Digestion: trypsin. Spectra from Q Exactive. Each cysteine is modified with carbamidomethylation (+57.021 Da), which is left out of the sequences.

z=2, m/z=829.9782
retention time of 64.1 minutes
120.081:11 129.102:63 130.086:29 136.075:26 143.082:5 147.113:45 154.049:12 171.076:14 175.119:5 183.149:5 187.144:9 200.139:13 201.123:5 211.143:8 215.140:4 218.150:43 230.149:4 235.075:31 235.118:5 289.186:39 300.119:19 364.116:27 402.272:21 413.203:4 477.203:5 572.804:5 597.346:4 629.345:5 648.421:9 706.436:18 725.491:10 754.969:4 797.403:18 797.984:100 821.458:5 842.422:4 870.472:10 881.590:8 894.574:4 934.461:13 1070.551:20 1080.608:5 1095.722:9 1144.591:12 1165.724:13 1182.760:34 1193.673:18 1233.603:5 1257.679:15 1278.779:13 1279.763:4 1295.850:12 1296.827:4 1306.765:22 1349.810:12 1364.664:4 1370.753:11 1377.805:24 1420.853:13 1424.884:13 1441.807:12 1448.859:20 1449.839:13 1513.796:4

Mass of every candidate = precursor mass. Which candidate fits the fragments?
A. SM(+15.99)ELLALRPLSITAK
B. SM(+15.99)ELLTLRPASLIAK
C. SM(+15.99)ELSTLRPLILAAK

C
Matches among the b and y ions: 10 for A, 10 for B and 21 for C.

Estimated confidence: 0.99
Assigned peaks: 129.102 = y1-H2O+ | 147.113 = y1+ | 218.150 = y2+ | 289.186 = y3+ | 1182.760 = y11+ | 235.075 = b2+ | 130.086 = y1-NH3+ | 364.116 = b3+ | 1377.805 = b13-CH4SO+ | 1306.765 = b12-CH4SO+ | 402.272 = y4+ | 300.119 = b3-CH4SO+ | 1257.679 = b11+ | 171.076 = b2-CH4SO+ | 934.461 = b8+ | 1165.724 = y11-NH3+ | 1424.884 = y13+ | 200.139 = y2-H2O+ | 1295.850 = y12+ | 1441.807 = b13+ | 1144.591 = b10+ | 1370.753 = b12+ | 725.491 = y7+ | 870.472 = b8-CH4SO+ | 648.421 = y12++ | 187.144 = int. TL-CO | 1095.722 = y10+ | 881.590 = y8+ | 211.143 = int. PL | 629.345 = b11++ | 477.203 = b4+ | 143.082 = int. AA | 572.804 = b10++ | 183.149 = int. PL-CO | 201.123 = y2-NH3+ | 1080.608 = b10-CH4SO+ | 821.458 = precursor-NH3++ | 413.203 = b4-CH4SO+ | 215.140 = int. TL